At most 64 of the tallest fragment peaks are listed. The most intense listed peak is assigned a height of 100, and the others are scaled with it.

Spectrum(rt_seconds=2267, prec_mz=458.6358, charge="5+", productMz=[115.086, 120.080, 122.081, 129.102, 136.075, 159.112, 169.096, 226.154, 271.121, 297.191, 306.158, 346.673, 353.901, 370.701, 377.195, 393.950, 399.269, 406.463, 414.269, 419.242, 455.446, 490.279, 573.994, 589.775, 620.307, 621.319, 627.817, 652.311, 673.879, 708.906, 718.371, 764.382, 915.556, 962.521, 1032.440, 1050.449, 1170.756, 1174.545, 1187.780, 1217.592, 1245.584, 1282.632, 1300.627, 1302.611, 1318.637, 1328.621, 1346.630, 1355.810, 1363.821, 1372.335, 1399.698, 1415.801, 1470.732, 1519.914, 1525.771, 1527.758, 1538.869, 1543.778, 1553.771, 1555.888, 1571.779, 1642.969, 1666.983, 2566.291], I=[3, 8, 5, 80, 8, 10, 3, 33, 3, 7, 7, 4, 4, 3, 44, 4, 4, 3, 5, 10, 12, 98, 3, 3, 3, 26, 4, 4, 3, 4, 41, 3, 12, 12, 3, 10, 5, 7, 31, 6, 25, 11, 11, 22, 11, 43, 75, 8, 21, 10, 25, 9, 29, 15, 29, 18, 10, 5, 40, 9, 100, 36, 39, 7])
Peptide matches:
- PKPAKPMSQM(ox)RMATPMLMRA [0.45]
- PKPAKPM(ox)SQMRMATPMLMRA [0.20]
- PKPAKPMSQMRM(ox)ATPMLMRA [0.20]
Positional isomers that this scan does not fully resolve.
Fragment ions, taking the likeliest candidate: y3 at 377.195, y4 at 490.279, y5 at 621.319, y6 at 718.371, b2 at 226.154, b12 at 1399.698, b13 at 1470.732, b14 at 1571.779, b14-H2O at 1553.771, a14 at 1543.778, KPA internal at 297.191

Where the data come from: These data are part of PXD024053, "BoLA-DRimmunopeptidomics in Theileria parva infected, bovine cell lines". The material is from Bos taurus. Immunopeptidomics of Theileria parva-infected bovine lymphocyte cell lines with defined BoLA genotypes, to identify parasite peptides presented by BoLA-I and BoLA-DR as candidate T-cell antigens. These runs hold BoLA-DR (ILA-21) eluted peptides from individual cell lines, split into pooled odd and even HPLC fractions. No protease was added before measurement.